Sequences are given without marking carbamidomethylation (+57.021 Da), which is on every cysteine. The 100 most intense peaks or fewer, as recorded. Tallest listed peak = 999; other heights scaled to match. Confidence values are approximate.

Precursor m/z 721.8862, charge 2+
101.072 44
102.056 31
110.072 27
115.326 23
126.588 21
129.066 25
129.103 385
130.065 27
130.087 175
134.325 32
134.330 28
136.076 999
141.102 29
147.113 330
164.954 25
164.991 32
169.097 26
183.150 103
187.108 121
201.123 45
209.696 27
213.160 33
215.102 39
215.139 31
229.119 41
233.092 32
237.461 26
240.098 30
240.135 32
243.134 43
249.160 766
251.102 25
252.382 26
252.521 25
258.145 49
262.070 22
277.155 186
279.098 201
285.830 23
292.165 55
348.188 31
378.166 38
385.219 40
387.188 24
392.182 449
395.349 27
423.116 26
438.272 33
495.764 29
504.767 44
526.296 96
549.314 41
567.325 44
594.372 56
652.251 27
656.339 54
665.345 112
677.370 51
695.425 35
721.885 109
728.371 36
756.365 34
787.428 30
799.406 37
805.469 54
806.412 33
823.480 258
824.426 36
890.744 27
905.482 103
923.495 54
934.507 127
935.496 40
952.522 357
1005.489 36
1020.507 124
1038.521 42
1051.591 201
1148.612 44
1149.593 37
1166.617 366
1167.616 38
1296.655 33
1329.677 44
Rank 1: IYDVEQTRYKK 0.99
Mods: none; Elemental formula: C65H103N17O20; Bonds covered: 9 of 10; Protein's organism: Mus musculus; Observed mass: 1441.758 Da
Interpreted peaks: Imm-Q at 101.072; Imm-E at 102.056; y1-18 at 129.103; y1-17 at 130.087; Imm-Y at 136.076; y1 at 147.113; DV-28 internal at 187.108; VE-28 internal at 201.123; DV internal at 215.102; VE internal at 229.119; a2 at 249.160; YD-28 internal at 251.102; b2 at 277.155; YD internal at 279.098; YK internal at 292.165; YDV internal at 378.166; b3 at 392.182; y3 at 438.272; y8(2+) at 526.296; TRYK internal at 549.314; y4 at 594.372; y10-18(2+) at 656.339; y10(2+) at 665.345; y5 at 695.425; p(2+) at 721.885; y6-18 at 805.469; y6 at 823.480; y7-18 at 934.507; y7-17 at 935.496; y7 at 952.522; y8 at 1051.591; y9-18 at 1148.612; y9-17 at 1149.593; y9 at 1166.617; y9 iso1 at 1167.616; b10 at 1296.655; y10 at 1329.677

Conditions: The sample was prepared from Mus musculus. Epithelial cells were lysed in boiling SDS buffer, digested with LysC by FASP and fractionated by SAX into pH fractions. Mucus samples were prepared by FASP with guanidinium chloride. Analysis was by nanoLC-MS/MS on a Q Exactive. Sample details: fraction: SAX fraction pH 11. The data were collected using HCD fragmentation.